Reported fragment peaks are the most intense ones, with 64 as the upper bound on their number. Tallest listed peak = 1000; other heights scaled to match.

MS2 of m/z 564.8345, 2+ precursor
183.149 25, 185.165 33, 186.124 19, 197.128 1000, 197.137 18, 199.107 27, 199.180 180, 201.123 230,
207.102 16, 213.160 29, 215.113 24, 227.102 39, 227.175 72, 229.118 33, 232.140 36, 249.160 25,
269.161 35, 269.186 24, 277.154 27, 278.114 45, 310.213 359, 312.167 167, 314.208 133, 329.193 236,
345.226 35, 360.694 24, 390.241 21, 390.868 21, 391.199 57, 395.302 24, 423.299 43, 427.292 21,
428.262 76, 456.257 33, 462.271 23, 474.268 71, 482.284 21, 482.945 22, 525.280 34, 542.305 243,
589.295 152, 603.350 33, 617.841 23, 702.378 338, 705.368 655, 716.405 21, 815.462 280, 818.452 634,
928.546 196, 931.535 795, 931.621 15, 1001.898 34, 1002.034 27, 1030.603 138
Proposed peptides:
- SLLLLDEIGR (0.99)
Chemical formula: C50H89N13O16 | Calculated mass: 1127.6550 Da | Error: -0.5 ppm | Source protein: DNA mismatch repair protein MutS (mutS, Q8KCC0) | Observed mass: 1127.654 Da
Fragment assignments:
183.149 25 [none], 185.165 33 [none], 186.124 19 [none], 197.128 1000 [none], 197.137 18 [none], 199.107 27 [none], 199.180 180 [none], 201.123 230 [b(2)],
207.102 16 [none], 213.160 29 [none], 215.113 24 [y(2)-NH3], 227.102 39 [none], 227.175 72 [none], 229.118 33 [none], 232.140 36 [y(2)], 249.160 25 [none],
269.161 35 [none], 269.186 24 [none], 277.154 27 [none], 278.114 45 [none], 310.213 359 [none], 312.167 167 [none], 314.208 133 [b(3)], 329.193 236 [none],
345.226 35 [y(3)], 360.694 24 [none], 390.241 21 [none], 390.868 21 [none], 391.199 57 [none], 395.302 24 [none], 423.299 43 [none], 427.292 21 [b(4)],
428.262 76 [none], 456.257 33 [y(4)-H2O], 462.271 23 [none], 474.268 71 [y(4)], 482.284 21 [none], 482.945 22 [none], 525.280 34 [none], 542.305 243 [none],
589.295 152 [y(5)], 603.350 33 [none], 617.841 23 [none], 702.378 338 [y(6)], 705.368 655 [none], 716.405 21 [none], 815.462 280 [y(7)], 818.452 634 [none],
928.546 196 [y(8)], 931.535 795 [none], 931.621 15 [none], 1001.898 34 [none], 1002.034 27 [none], 1030.603 138 [none]

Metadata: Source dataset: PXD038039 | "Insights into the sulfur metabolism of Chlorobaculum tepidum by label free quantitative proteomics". Species sampled: Chlorobaculum tepidum TLS. The sample: material: whole cell lysate; time: 40 hours post incubation. Digestion of the proteins employed trypsin. Tandem mass spectra were obtained by HCD.